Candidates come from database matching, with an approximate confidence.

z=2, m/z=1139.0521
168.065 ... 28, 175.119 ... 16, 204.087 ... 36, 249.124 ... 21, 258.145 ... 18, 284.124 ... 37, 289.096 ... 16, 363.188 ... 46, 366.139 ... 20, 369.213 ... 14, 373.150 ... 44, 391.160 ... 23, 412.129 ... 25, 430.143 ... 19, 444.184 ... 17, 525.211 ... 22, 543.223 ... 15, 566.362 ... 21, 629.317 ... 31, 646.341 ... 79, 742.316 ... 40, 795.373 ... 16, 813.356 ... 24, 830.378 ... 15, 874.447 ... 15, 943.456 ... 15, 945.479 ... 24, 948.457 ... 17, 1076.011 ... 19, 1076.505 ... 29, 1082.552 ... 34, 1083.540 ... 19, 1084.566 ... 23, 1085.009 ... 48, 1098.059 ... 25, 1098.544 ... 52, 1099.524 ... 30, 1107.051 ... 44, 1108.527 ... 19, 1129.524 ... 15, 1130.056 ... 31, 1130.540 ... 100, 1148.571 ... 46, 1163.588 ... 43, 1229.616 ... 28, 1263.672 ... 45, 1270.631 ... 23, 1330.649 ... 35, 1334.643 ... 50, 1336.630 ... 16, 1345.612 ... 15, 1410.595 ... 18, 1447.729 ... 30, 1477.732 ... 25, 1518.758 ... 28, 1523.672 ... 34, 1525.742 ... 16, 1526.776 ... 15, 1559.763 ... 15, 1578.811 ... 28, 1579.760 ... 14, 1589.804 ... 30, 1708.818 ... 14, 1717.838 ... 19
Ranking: {"QC[Carbamidomethyl]ASLQAAIADAEQRGEM[Oxidation]ALK": "90%"}
Molecular formula: C92H157N29O34S2 | Precursor mass error: +0.3 ppm | Intensity explained: 33% | Organism: Homo sapiens | Observed mass: 2276.090 Da | Order not fixed by the main ion series: Q1-C2, A3-L5, A10-D11, A12-K21
Interpreted peaks: 1148.571 is y10, 1334.643 is y12, 1447.729 is y13, 1518.758 is y14, 1589.804 is y15, 1717.838 is y16, 289.096 is b2, 830.378 is b8, 943.456 is b9, 1129.524 is b11, 1084.566 is y10-CH4SO, 1270.631 is y12-CH4SO, 430.143 is b4-NH3, 543.223 is b5-NH3, 742.316 is b7-NH3, 813.356 is b8-NH3, 1107.051 is parent-CH4SO^2, 1130.056 is parent-H2O^2, 1130.540 is parent-NH3^2

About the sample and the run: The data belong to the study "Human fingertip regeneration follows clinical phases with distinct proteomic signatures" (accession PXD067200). The material is from Homo sapiens. Sample details: material: wound fluid; clinical group: fingertip amputation wound; treatment: silicone finger cap. For digestion, trypsin was used. The mass spectrometer used for acquisition was Q Exactive HF.